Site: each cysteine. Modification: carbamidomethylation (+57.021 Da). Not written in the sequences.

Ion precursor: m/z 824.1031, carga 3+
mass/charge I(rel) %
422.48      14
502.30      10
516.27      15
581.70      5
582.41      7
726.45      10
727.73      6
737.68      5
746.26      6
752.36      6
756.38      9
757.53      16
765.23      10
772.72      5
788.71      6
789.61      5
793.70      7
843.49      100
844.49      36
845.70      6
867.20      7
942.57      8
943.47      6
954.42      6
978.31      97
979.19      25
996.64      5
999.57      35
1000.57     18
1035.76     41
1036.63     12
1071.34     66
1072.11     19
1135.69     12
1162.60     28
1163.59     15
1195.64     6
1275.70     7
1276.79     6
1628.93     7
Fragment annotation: y7++ 422.48 | y4+ 502.30 | b5+ 516.27 | b7+ 726.45 | b14-NH3++ or b14-H2O++ 756.38 | y20+++ 757.53 | b14++ 765.23 | y7+ 843.49 | y7+ iso1 844.49 | y8+ 942.57 | y8+ iso1 943.47 | y17++ 978.31 | y9+ 999.57 | y9+ iso1 1000.57 | y18++ 1035.76 | y19++ 1071.34 | y10+ 1162.60 | y10+ iso1 1163.59 | b11+ 1195.64 | y11+ 1275.70 | y11+ iso1 1276.79 | y14-NH3+ 1628.93
Likeliest peptide: SNKADPLVQLEIYGVPEDQAKR (prob. 0.99)
Matched intensity: 79%
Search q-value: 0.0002
Protein match: 1-phosphatidylinositol 4,5-bisphosphate phosphodiesterase zeta-1 (PLCZ1, Q2VRL0)
Species: Gallus gallus
Precursor neutral mass: 2469.287 Da
Stretches of unproven order: S1-N2, P6-L7, V8-E11, P16-D18, Q19-R22

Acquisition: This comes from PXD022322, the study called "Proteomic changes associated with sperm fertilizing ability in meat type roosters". Species of origin: Gallus gallus. Sample conditions: material: spermatozoa. The proteins underwent trypsin digestion. Spectrometer: LTQ Orbitrap Velos. The fragment scans are low resolution (about ±0.5 m/z).